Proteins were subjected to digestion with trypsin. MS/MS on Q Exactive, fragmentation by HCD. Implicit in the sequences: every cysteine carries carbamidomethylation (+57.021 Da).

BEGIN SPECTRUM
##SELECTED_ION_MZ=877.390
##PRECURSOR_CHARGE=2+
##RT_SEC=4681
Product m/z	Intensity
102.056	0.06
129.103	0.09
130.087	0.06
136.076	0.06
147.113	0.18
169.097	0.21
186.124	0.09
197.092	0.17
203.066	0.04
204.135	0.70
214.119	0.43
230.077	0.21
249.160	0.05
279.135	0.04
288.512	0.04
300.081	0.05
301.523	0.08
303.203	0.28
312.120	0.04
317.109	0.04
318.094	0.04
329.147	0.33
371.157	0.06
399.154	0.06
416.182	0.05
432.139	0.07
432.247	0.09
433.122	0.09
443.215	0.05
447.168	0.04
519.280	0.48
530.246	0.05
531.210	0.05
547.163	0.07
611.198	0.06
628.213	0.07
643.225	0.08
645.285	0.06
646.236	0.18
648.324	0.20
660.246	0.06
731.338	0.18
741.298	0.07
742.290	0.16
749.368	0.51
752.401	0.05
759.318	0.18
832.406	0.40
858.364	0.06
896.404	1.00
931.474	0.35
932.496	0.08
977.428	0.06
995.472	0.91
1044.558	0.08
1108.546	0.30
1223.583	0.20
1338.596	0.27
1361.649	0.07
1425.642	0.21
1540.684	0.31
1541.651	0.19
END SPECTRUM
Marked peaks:
immonium E 102.056
y1-H2O 129.103
y1-NH3 130.087
y1 147.113
a2 186.124
b2-NH3 197.092
DS internal 203.066
y2 204.135
b2 214.119
ND internal 230.077
DSD-H2O internal 300.081
y3 303.203
b3-NH3 312.120
NDS internal 317.109
DSD internal 318.094
b3 329.147
b4-NH3 399.154
b4 416.182
NDSD internal 432.139
y4 432.247
DSDD internal 433.122
DDLV internal 443.215
y5 519.280
b5 531.210
b6-H2O 628.213
b6 646.236
y6 648.324
b7-H2O 741.298
b7-NH3 742.290
y7 749.368
b7 759.318
y8-CH4SO 832.406
y8 896.404
y9-CH4SO 931.474
y9 995.472
y10-CH4SO 1044.558
y10 1108.546
y11 1223.583
y12 1338.596
y13-CH4SO 1361.649
y13 1425.642
y14 1540.684
Proposed peptide: VNDSDDLVM[+15.9949]TESEVGK
Probability correct: 0.99
Formula: C70H116N18O32S | Calculated monoisotopic mass: 1752.7724 Da | Explained intensity: 85% | Cleavages seen: 14 of 15 | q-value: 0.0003 | Species: Gallus gallus